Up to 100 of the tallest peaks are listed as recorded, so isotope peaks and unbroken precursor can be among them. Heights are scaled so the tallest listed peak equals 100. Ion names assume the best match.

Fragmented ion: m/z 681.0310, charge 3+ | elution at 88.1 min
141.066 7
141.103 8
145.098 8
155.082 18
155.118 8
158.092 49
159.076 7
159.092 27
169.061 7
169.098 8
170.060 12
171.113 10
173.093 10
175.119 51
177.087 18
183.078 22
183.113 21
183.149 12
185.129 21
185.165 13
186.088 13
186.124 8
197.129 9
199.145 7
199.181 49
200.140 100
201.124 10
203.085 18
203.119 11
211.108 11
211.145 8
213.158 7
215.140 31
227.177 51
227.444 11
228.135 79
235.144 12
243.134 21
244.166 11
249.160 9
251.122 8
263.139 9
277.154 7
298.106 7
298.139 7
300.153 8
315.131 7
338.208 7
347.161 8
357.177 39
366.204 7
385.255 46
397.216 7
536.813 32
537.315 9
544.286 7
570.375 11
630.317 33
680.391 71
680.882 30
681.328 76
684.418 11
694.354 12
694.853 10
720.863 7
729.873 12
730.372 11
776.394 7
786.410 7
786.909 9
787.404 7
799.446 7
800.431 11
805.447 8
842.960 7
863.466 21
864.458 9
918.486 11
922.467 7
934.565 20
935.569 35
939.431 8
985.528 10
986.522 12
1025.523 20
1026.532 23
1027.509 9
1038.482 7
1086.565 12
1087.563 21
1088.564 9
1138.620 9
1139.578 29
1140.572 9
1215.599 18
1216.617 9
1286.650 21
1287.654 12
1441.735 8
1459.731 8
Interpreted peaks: 175.119 -> y(1)+ +R; 385.255 -> y(3)+ +PI; 570.375 -> y(5)+ +GK; 684.418 -> y(6)+ +N; 799.446 -> y(7)+ +D; 985.528 -> y(8)+ +W; 1086.565 -> y(9)+ +T; 1215.599 -> y(10)+ +E; 1286.650 -> y(11)+ +A; 694.354 -> y(12)++ +T; 729.873 -> y(13)++ +A; 786.410 -> y(14)++ +L; 842.960 -> y(15)++ +L; 228.135 -> b(2)+ +NL; 357.177 -> b(3)+ +E; 158.092 -> y(1)-NH3+; 720.863 -> y(13)-H2O++; 211.108 -> b(2)-NH3+; 200.140 -> a(2)+; 159.092 -> imm(W); 694.853 -> y(12)++ 13C; 730.372 -> y(13)++ 13C; 786.909 -> y(14)++ 13C; 787.404 -> y(14)++ 13C2; 1287.654 -> y(11)+ 13C
Peptide call: NLELLATAETWDNGKPIR - 0.99
Modifications: none
Chemical formula: C90H145N25O29
Calculated mass: 2040.0640 Da
Mass error: +3.5 ppm
Source protein: Aldehyde dehydrogenase (adh, A1B4L2)
Protein's organism: Paracoccus denitrificans
Order not fixed by the main ion series: N1-L2, G14-K15, P16-I17

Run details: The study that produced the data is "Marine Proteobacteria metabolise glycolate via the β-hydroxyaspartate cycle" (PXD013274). The sample comes from Paracoccus denitrificans PD1222. The sample: strain: PD1222; material: cells; time: mid-exponential phase; extract: SDS lysate, tryptic peptides (SP3). Enzymatic digestion was performed using trypsin. The data come from Q Exactive.